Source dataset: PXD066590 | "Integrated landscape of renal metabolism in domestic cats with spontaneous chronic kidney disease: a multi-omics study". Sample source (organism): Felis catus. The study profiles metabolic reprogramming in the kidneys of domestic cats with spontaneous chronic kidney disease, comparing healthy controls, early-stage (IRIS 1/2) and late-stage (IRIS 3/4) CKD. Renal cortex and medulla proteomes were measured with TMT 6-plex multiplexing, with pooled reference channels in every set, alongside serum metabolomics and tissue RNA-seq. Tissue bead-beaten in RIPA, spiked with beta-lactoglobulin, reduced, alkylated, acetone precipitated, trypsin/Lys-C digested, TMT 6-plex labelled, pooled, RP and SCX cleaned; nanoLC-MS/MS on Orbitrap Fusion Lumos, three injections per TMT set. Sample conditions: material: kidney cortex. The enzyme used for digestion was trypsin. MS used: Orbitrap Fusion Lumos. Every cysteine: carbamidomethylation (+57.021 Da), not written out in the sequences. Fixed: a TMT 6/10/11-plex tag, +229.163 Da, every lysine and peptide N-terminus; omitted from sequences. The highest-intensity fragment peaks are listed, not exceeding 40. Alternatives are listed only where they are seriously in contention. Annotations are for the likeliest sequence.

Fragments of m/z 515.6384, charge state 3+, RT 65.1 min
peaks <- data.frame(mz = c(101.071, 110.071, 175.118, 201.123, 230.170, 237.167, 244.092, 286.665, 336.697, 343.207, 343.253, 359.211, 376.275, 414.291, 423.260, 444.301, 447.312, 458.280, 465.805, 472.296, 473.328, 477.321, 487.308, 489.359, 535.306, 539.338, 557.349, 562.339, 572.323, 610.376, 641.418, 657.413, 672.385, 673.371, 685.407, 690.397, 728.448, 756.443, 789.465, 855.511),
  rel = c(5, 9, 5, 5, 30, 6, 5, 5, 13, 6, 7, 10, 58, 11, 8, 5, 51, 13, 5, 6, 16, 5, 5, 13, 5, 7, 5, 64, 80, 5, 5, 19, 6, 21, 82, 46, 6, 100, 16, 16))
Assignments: 376.28 [y1+] | 447.31 [y2+] | 562.34 [y3+] | 690.40 [y4+] | 789.47 [y5+] | 359.21 [b1+] | 458.28 [b2+] | 572.32 [b3+] | 685.41 [b4+] | 756.44 [b5+] | 855.51 [b6+] | 672.39 [y4-H2O+] | 673.37 [y4-NH3+] | 336.70 [y4-H2O++] | 657.41 [a4+] | 728.45 [a5+] | 244.09 [int(QD)] | 101.07 [Q immonium] | 230.17 [whole tag]
Plausible peptides:
- EVNLAVQDAK (almost certain, 99%)
Calculated monoisotopic mass: 1543.8976 Da
Matched intensity: 82%
Backbone bonds with an ion: 9 of 9
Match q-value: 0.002
Source protein: Aldehyde dehydrogenase domain-containing protein (ALDH9A1, A0ABI7W1L9)
Protein's organism: Felis catus
Neutral mass: 1543.893 Da
Residues whose order the peaks leave open: none